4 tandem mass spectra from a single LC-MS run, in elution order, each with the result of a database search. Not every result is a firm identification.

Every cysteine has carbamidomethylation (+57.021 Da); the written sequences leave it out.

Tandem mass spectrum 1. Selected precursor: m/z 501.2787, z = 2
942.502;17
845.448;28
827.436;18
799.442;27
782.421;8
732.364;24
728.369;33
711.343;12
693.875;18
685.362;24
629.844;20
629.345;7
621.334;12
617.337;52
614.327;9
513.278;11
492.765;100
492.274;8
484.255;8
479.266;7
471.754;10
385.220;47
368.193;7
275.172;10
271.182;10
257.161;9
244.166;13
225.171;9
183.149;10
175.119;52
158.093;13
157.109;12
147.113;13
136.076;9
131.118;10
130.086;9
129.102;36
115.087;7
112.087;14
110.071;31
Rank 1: RIN(deam)QTNVR
Probability correct: 99%
Chemical formula: C40H72N16O14; Share of listed intensity explained: 62%; Cleavages seen: 7 of 7; Order not shown by the fragments: none
Explained peaks: 175.119 = y1+, 617.337 = y5+, 732.364 = y6+, 845.448 = y7+, 385.220 = b3+, 513.278 = b4+, 614.327 = b5+, 728.369 = b6+, 827.436 = b7+, 157.109 = y1-H2O+, 158.093 = y1-NH3+, 257.161 = y2-NH3+, 368.193 = b3-NH3+, 711.343 = b6-NH3+, 799.442 = a7+, 492.274 = prec-H2O++, 492.765 = prec-NH3++, 112.087 = imm R-NH3

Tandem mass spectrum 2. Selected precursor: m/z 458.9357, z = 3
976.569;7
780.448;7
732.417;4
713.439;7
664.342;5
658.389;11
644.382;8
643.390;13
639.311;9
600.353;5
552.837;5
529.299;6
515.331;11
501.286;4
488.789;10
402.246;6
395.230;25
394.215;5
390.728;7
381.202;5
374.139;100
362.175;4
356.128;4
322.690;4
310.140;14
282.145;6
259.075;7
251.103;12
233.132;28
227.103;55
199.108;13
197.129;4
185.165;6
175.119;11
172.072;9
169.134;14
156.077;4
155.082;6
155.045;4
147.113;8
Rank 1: unidentified

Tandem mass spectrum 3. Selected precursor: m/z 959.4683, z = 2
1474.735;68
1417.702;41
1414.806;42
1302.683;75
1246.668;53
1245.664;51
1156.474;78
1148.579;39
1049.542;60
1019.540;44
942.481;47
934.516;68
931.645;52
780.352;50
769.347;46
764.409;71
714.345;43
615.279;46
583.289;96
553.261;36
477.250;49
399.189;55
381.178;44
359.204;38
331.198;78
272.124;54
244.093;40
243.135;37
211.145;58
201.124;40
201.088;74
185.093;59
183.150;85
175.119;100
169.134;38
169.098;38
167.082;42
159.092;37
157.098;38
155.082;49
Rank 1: AEAATGN(deam)GPVDAVYQAINR
Probability correct: 98%
Chemical formula: C81H128N24O30; Share of listed intensity explained: 33%; Cleavages seen: 10 of 18; Order not shown by the fragments: A1-E2, A4-T5, P9-V10, A12-V13, Y14-N18
Explained peaks: 175.119 = y1+, 764.409 = y6+, 934.516 = y8+, 1049.542 = y9+, 1245.664 = y11+, 1302.683 = y12+, 1417.702 = y13+, 1474.735 = y14+, 201.088 = b2+, 272.124 = b3+, 1246.668 = y11+ isotope

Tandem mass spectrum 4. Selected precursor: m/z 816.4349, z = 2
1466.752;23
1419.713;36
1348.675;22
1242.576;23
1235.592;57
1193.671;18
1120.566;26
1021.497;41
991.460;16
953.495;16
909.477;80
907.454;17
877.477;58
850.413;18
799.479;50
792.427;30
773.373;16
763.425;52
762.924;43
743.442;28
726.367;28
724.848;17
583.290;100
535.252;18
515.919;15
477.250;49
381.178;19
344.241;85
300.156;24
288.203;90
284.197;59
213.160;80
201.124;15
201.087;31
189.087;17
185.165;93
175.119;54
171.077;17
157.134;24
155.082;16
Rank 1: VIAIDVNQ(deam)GQLDFAK
Probability correct: 45%
Could also be: VIAIDVNQGQ(deam)LDFAK (prob. 30%); VIAIDVN(deam)QGQLDFAK (prob. 10%)
These differ only in where the modification sits.
Explained peaks (best match): 907.454 = y8+, 1021.497 = y9+, 1120.566 = y10+, 1235.592 = y11+, 1348.675 = y12+, 1419.713 = y13+, 213.160 = b2+, 284.197 = b3+, 201.124 = y2-NH3+, 185.165 = a2+, 300.156 = int. AID

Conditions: Cleaved with trypsin. Tandem mass spectra were obtained on Orbitrap Exploris 480 by means of HCD fragmentation.